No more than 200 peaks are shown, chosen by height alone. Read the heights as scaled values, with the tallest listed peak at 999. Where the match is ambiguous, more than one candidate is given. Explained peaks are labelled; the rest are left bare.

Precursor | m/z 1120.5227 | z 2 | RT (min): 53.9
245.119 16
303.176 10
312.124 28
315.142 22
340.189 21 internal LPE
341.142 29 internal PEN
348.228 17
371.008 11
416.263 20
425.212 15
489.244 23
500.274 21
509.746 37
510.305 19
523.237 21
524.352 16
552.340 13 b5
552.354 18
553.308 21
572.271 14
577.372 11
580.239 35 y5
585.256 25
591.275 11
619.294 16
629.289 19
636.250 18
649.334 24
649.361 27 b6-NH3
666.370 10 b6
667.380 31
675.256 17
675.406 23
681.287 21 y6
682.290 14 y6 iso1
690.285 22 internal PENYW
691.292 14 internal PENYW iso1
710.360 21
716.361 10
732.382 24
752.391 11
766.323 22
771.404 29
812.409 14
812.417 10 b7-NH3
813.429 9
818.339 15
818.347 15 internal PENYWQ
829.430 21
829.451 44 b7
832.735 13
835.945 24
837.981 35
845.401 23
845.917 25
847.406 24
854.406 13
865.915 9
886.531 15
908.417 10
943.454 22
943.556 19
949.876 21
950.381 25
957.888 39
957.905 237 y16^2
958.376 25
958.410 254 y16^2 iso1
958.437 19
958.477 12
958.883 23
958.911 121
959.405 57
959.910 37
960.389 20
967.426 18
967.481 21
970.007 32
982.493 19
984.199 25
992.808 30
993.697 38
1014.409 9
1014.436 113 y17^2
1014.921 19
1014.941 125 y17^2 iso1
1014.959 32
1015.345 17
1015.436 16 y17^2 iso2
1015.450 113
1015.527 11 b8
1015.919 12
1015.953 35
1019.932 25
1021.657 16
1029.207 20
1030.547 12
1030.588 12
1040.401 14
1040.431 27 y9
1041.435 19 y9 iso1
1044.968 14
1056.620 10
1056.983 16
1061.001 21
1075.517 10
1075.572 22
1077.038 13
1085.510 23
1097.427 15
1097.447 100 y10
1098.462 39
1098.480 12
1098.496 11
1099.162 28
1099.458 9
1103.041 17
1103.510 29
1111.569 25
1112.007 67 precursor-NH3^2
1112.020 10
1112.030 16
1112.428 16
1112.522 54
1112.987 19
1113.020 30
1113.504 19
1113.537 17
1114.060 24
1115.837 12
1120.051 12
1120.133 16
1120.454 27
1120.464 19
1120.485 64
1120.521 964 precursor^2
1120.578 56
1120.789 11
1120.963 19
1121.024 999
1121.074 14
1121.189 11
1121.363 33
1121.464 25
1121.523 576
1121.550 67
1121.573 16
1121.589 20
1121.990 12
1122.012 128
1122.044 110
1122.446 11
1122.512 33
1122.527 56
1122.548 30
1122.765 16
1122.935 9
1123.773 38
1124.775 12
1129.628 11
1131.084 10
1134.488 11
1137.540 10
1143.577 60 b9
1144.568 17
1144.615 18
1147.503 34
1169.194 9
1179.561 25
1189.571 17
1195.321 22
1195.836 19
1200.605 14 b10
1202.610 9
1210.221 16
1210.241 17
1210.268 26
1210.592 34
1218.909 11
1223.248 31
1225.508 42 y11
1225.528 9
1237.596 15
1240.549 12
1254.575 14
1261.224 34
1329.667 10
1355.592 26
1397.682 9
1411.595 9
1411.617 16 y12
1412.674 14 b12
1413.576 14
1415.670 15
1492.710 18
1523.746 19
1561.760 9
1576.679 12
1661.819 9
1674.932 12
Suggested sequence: LVLPENYWQGPDFTGSC(cam)EK, fairly high
Modified residues: carbamidomethylation on C17
Precursor error: +2.4 ppm
Share of listed intensity explained: 30%
Species: Candidatus Lokiarchaeum
Order not fixed by the main ion series: L1-V2, P4-E5, P11-D12, G15-K19

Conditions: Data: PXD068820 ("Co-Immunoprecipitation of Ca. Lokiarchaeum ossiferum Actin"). Derived from Candidatus Lokiarchaeum ossiferum. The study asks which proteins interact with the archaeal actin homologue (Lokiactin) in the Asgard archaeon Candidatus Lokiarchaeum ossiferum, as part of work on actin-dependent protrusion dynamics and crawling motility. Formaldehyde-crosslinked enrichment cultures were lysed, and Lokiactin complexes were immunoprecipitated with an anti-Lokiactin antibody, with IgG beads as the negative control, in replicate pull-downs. Sample conditions: material: formaldehyde-crosslinked cell lysate; treatment: anti-Lokiactin antibody pull-down; extract: immunoprecipitation, on-bead digest. Protease used: trypsin. Acquisition instrument: timsTOF HT.